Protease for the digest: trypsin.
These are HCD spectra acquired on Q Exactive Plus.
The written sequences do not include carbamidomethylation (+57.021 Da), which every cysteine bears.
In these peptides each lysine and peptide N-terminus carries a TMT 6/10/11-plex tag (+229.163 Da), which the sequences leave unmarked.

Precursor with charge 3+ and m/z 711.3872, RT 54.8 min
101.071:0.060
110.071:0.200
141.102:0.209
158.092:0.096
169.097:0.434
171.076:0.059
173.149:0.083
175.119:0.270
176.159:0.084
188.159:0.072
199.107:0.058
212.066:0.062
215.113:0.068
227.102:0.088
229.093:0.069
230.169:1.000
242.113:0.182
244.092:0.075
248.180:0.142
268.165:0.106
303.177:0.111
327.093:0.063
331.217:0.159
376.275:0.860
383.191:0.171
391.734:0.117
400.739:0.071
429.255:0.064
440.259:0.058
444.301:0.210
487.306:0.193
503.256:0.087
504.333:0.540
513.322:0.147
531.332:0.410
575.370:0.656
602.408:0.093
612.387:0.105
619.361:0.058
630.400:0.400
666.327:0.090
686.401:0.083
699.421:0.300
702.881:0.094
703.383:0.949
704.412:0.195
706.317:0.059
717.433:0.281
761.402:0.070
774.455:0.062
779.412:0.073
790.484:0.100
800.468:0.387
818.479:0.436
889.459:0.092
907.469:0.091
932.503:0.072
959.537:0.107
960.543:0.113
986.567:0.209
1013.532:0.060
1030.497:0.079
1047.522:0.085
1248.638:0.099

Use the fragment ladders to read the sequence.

The uncharged mass of the precursor at m/z 711.3872 (3+) is 2131.140 Da.

Beginning at water plus a proton (19.018), read the y ions from the C-terminus:
y1 376.275: +357.257 = K(+229.16)
y2 504.333: +128.058 = Q
y3 575.370: +71.037 = A
y4 704.412: +129.042 = E
y6 932.503: +228.091 = a gap consistent with M + P, or N + N
y7 1047.522: +115.019 = D
Interval from the last y ion to the full peptide (MH+): 1084.63 = an open gap

The b series goes from the N-terminus, and its starting value is a proton (1.007):
b1 331.217: +330.210 = T with the terminal +229.16
b2 444.301: +113.084 = L/I
b3 531.332: +87.031 = S
b4 630.400: +99.068 = V
b5 717.433: +87.033 = S
b6 818.479: +101.046 = T
b8 986.567: +168.088 = a gap consistent with A + P

Joining the ladders at b 986.567 and y 1047.522: 99.07 = V

Result: TLSVST[168.088 Da]VD[228.091 Da]EAQK, incomplete where a mass is shown. Read L as L or I.

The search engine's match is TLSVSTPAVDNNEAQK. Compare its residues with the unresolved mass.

PA weighs 168.090, for the gap of 168.088.
NN weighs 228.086, for the gap of 228.091.
The whole peptide comes to 2131.153 Da, against 2131.140 measured.

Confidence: 0.99
Explained peaks:
tag ion 230.169
y1 376.275
y3 575.370
y2 504.333
b6 818.479
internal PA 169.097
b3 531.332
b4 630.400
b6-18 800.468
b5-18 699.421
b5 717.433
b2 444.301
b8 986.567
internal PA-28 141.102
y4 704.412
y2-17 487.306
internal PAVD 383.191
b1 331.217
b3-18 513.322
internal PAV 268.165
b4-18 612.387
a6 790.484
a4 602.408
y7 1047.522
y4-18 686.401
y7-17 1030.497
internal NE 244.092
y6 932.503
internal NN 229.093
Q immonium 101.071
internal TP 199.107